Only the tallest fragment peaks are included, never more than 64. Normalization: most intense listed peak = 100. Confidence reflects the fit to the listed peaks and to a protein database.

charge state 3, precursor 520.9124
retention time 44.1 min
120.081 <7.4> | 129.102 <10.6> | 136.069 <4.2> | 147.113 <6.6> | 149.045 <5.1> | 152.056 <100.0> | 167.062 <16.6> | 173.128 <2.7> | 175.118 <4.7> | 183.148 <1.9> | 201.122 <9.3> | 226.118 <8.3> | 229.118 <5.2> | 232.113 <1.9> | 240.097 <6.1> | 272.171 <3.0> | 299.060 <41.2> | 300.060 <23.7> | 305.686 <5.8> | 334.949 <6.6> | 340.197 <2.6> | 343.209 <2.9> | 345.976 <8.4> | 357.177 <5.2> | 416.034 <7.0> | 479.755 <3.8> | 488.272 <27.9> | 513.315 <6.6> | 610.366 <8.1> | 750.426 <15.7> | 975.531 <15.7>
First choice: VEQMPQAS(ph)PGLAPR [0.99]
PTMs: phosphorylation on S8 | Chemical formula: C63H106N19O23PS | Error: -0.9 ppm | Source protein: MICAL-like protein 1 (MICALL1, Q8N3F8) | Residues: 571-584
Fragment assignments: {"y1": 175.12, "y2": 272.17, "y3": 343.21, "y5": 513.32, "y6": 610.37, "y6^2+": 305.69, "b2": 229.12, "b3": 357.18, "y7-H3PO4^2+": 340.20, "y8-H3PO4": 750.43, "y10-H3PO4": 975.53, "y10-H3PO4^2+": 488.27, "a2": 201.12}

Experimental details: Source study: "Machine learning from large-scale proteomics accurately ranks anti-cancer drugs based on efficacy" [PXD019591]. This sample is of Homo sapiens origin. Sample conditions: material: cancer cell line. Digested with trypsin. The experiment used Q Exactive Plus as its mass spectrometer.